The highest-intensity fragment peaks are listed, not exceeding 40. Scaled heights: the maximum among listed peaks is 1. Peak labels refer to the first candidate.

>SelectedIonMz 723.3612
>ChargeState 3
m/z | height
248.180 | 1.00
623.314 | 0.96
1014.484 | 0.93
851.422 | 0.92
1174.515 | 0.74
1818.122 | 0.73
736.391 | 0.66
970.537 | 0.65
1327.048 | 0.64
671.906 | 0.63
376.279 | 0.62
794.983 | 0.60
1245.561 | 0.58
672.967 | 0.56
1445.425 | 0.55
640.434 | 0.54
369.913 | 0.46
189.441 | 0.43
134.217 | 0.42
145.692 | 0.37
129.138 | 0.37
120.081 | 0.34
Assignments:
- y5, 623.31
- y8, 1014.48
- y7, 851.42
- y9, 1174.52
- y6, 736.39
- y10, 1245.56
ID: SQDPIVLAVAC(cam)YDIGEYVR (strong, 90%)
Mods: carbamidomethylation on C11; Calculated mass: 2167.0620 Da; Explained intensity: 35%; Bonds covered: 6 of 18; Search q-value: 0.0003; Protein: V-type proton ATPase subunit H isoform X1 (LOC113492751, A0A7E5VD25); Residues: 456-474; Measured neutral mass: 2167.062 Da; Stretches of unproven order: S1-V9, G15-R19

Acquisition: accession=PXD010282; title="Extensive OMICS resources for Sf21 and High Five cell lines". The study covers Spodoptera frugiperda and Trichoplusia ni. Conditions of this sample: strain: High Five; material: cells; extract: tryptic peptides, high pH reversed-phase prefractionated; method: MaxQuant Andromeda peak list, HCD FTMS. The sample was digested using trypsin. Multiply charged fragments may be listed at their singly charged m/z, since the data were charge-deconvoluted.